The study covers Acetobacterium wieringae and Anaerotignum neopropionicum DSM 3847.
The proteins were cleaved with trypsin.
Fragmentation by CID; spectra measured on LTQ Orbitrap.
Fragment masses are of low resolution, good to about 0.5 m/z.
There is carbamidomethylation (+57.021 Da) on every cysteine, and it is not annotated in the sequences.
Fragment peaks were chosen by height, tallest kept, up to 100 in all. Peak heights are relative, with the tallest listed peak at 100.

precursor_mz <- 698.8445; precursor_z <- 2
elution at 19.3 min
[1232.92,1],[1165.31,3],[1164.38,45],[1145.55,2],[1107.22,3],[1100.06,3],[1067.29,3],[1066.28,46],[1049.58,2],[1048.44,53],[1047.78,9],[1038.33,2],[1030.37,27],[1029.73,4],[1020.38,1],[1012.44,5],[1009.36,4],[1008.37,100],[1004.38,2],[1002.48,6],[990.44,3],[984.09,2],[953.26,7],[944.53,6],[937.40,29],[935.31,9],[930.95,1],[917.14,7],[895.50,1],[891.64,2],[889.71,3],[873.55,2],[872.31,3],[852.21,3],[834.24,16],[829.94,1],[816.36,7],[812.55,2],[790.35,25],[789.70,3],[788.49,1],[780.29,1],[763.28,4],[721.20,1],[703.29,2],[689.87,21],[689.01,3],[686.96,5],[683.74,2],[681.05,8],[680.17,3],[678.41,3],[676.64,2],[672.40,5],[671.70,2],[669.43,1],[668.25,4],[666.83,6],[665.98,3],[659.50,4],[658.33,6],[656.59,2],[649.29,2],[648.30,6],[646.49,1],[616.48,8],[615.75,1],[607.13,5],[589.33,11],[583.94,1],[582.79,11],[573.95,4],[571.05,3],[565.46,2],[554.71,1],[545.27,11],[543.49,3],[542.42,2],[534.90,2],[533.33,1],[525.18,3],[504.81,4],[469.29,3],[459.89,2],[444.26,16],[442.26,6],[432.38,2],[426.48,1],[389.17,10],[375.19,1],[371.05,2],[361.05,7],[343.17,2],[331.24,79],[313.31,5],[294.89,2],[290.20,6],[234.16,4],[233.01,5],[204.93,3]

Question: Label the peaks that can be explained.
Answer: 331.24 -> y3 +PSK | 444.26 -> y4 +L | 545.27 -> y5 +T | 616.48 -> y6 +A | 790.35 -> y8 +SS | 937.40 -> y9 +M(+15.99) | 1008.37 -> y10 +A | 504.81 -> y10++ | 1164.38 -> y12 +GV | 582.79 -> y12++ | 648.30 -> y13++ +M | 233.01 -> b2 +TM | 290.20 -> b3 +G | 389.17 -> b4 +V | 607.13 -> b6 +AM(+15.99) | 852.21 -> b9 +SSA | 953.26 -> b10 +T | 1066.28 -> b11 +L | 990.44 -> y10-H2O | 442.26 -> b5-H2O | 589.33 -> b6-H2O | 763.28 -> b8-H2O | 834.24 -> b9-H2O | 935.31 -> b10-H2O | 1048.44 -> b11-H2O | 1145.55 -> b12-H2O | 204.93 -> a2 | 361.05 -> a4 | 689.87 -> parent-H2O++ | 1009.36 -> y10 iso1 | 1049.58 -> b11-H2O iso1 | 1067.29 -> b11 iso1 | 1165.31 -> y12 iso1

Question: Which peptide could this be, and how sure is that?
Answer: TMGVAM(+15.99)SSATLPSK - confident

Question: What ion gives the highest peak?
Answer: Ion y10 is the peak at m/z 1008.37: the last 10 residues (AMSSATLPSK), charge 1+.